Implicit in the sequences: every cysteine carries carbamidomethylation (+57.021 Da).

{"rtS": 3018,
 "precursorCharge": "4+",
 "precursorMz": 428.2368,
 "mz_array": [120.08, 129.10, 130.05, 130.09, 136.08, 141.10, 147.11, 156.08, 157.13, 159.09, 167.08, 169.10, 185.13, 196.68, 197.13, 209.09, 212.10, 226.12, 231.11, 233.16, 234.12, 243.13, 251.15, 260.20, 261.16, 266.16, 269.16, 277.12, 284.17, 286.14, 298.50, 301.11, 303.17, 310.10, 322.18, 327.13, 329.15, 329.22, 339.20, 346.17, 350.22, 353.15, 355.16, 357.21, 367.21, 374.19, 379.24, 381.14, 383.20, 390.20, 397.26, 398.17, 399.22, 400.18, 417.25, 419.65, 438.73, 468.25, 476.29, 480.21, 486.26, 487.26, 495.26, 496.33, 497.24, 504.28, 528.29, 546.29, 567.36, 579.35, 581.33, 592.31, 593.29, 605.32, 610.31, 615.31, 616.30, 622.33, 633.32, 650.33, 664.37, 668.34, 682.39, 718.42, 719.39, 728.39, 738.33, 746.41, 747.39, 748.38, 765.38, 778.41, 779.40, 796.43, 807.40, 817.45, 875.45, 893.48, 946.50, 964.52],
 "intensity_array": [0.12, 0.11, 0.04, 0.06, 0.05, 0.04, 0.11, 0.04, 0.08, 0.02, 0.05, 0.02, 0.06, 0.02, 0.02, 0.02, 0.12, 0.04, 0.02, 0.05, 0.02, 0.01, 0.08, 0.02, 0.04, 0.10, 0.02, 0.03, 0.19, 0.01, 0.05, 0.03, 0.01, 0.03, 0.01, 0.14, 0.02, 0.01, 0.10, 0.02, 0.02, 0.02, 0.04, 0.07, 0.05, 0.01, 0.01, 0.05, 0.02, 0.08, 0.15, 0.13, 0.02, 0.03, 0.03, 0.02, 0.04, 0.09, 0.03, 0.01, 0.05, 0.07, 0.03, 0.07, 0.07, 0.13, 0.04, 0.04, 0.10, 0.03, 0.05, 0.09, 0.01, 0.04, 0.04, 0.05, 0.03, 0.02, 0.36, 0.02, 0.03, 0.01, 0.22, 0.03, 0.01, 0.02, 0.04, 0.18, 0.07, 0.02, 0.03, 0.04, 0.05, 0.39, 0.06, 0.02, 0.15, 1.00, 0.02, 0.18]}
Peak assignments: y1 +K = 147.11; y2 +H = 284.17; y3 +L = 397.26; y4 +V = 496.33; y5 +A = 567.36; y6 +D = 682.39; y7 +N = 796.43; y8 +P = 893.48; y8+++ = 298.50; y9 +A = 964.52; y9+++ = 322.18; b3 +DKL = 357.21; b4 +F = 504.28; b5 +E = 633.32; b6 +L = 746.41; b7 +A = 817.45; y1-H2O = 129.10; y1-NH3 = 130.09; y2-H2O = 266.16; y3-H2O = 379.24; y6-H2O = 664.37; y7-H2O = 778.41; y7-NH3 = 779.40; y7-NH3++ = 390.20; y8-NH3++ = 438.73; b2-H2O = 226.12; b3-H2O = 339.20; b4-NH3 = 487.26; b5-H2O = 615.31; b5-NH3 = 616.30; b6-H2O = 728.39; a3 = 329.22; a4 = 476.29; a6 = 718.42; internal AP-CO = 141.10; internal LA-CO = 157.13; internal AP = 169.10; internal LA = 185.13; internal PN = 212.10; internal LF-CO = 233.16; internal EL = 243.13; internal LH = 251.15; internal LF = 261.16; internal FE = 277.12; internal DAV = 286.14; internal NDA = 301.11; internal PND = 327.13; internal VLH = 350.22; internal APND = 398.17; internal DAVL = 399.22; internal NDAV = 400.18; internal PNDAV = 497.24; internal PNDAVL = 610.31
Likeliest peptide: DKLFELAPNDAVLHK (prob. 0.99)
PTMs: none; Backbone bonds with an ion: 12 of 14; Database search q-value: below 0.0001; Source protein: Dicer-like protein 2 (SMACR_06757, A0A8S8ZLA7); Residues: 1137-1151; Taxon: Sordaria macrospora; Neutral mass: 1708.918 Da

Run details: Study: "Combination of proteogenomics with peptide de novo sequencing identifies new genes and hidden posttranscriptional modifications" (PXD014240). Organism of origin: Sordaria macrospora. The sample: strain: R19027 (wild type); genotype: wild type; genome: PRJNA391581; material: mycelium; time: 7 days; medium: BMM liquid medium; method: trypsin digestion, pH 8. Proteolytic enzyme: trypsin.